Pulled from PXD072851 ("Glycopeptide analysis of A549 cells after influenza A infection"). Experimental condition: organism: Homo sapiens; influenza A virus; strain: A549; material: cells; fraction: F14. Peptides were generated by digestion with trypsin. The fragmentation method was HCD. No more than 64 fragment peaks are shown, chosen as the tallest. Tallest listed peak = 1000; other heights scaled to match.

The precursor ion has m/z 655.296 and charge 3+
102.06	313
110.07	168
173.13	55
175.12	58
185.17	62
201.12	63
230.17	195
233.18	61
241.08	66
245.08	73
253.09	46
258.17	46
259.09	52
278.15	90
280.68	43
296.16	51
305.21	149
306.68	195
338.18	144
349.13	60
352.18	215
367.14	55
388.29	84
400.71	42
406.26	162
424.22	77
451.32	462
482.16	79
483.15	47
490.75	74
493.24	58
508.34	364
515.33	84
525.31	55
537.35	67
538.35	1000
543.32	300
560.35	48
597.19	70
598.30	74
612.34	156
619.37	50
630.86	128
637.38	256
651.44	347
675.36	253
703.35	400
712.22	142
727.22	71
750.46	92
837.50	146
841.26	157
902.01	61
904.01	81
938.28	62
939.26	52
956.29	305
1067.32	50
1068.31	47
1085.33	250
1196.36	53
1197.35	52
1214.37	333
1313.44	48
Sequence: NDHDDDEDEEVISK[TMTpro] (confidence 0.99)
PTMs: a TMTpro tag on K14
Elemental formula: C73[13C]7H123N19[15N]2O36
Theoretical neutral mass: 1962.8615 Da
Backbone bonds with an ion: 11 of 13
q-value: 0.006
Protein: General transcription factor 3C polypeptide 1 (GTF3C1, Q12789)
Measured neutral mass: 1962.866 Da
Residues whose order the peaks leave open: N1-H3
Annotation: 451.32 (y1 +K[TMTpro]), 538.35 (y2 +S), 651.44 (y3 +I), 367.14 (b3 +NDH), 482.16 (b4 +D), 597.19 (b5 +D), 712.22 (b6 +D), 841.26 (b7 +E), 956.29 (b8 +D), 1085.33 (b9 +E), 1214.37 (b10 +E), 1313.44 (b11 +V), 349.13 (b3-18), 938.28 (b8-18), 939.26 (b8-17), 1067.32 (b9-18), 1068.31 (b9-17), 1196.36 (b10-18), 1197.35 (b10-17), 173.13 (int. IS-28), 201.12 (int. IS), 241.08 (int. EE-18), 245.08 (int. DE), 253.09 (int. DH), 259.09 (int. EE), 483.15 (int. DHDD), 102.06 (E immonium), 110.07 (H immonium), 305.21 (whole tag)